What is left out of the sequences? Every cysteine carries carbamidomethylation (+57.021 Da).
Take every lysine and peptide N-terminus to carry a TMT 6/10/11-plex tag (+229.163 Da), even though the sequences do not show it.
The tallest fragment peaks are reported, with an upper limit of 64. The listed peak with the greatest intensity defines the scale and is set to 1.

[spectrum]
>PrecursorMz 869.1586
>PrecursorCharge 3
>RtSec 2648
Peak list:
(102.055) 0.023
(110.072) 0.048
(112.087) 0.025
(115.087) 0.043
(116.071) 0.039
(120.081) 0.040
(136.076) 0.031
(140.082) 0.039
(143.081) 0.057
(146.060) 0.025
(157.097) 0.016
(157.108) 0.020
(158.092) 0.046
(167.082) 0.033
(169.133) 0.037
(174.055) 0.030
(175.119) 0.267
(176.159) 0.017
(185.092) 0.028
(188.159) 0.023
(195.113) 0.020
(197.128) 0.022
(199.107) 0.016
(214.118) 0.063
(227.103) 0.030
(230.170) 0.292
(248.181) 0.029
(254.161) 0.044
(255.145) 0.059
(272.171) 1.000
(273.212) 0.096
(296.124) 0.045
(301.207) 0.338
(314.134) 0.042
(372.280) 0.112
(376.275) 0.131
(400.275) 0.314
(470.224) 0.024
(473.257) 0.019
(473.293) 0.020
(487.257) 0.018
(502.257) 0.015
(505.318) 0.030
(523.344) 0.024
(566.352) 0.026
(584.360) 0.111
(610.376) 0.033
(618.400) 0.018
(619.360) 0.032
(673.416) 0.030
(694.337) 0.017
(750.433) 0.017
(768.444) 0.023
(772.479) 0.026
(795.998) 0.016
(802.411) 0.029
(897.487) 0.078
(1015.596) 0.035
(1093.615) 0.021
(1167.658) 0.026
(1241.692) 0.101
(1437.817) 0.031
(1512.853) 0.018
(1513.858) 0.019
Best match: AVPSPSEPVPESGVVSIKDPR (confidence 90%)
PTMs: only the fixed ones
Chemical formula: C110[13C]8H195N27[15N]2O36
Monoisotopic mass: 2604.4529 Da
Bonds covered: 8 of 20
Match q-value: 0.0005
Protein: Microtubule-associated protein (Map4, A0A0G2JFH2)
Location: 427-447
Species: Mus musculus
Measured neutral mass: 2604.454 Da
Peak assignments:
* 102.055 = Imm-E
* 112.087 = Imm-R-NH3
* 157.097 = int GV
* 157.108 = y1-H2O
* 158.092 = y1-NH3
* 167.082 = int PS-H2O
* 169.133 = int VP-CO
* 175.119 = y1
* 185.092 = int PS
* 197.128 = int VP
* 199.107 = int EP-CO
* 227.103 = int EP
* 230.170 = whole tag
* 254.161 = y2-H2O
* 255.145 = y2-NH3
* 272.171 = y2
* 273.212 = a1
* 296.124 = int PSE-H2O
* 301.207 = b1
* 314.134 = int PSE
* 372.280 = a2
* 400.275 = b2
* 470.224 = int PESGV
* 473.293 = int KD
* 566.352 = b4-H2O
* 584.360 = b4
* 750.433 = b6-H2O
* 768.444 = b6
* 897.487 = b7
* 1093.615 = b9
* 1167.658 = b19 2+
* 1512.853 = y12
* 1513.858 = y12 isotope

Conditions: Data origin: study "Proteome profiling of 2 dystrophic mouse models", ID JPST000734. Source organism: Mus musculus. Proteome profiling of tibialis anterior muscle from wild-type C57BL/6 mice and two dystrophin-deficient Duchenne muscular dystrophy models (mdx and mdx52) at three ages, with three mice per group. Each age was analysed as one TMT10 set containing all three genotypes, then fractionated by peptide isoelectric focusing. Sample conditions: strain: C57BL/6 background; material: tibialis anterior muscle; health: mixed: healthy and Duchenne muscular dystrophy models; multiplexed genotypes: wild type, mdx, mdx52 (3 mice each); fraction: IEF fraction 57. The enzyme used for digestion was trypsin. Which instrument and fragmentation? Q Exactive and HCD.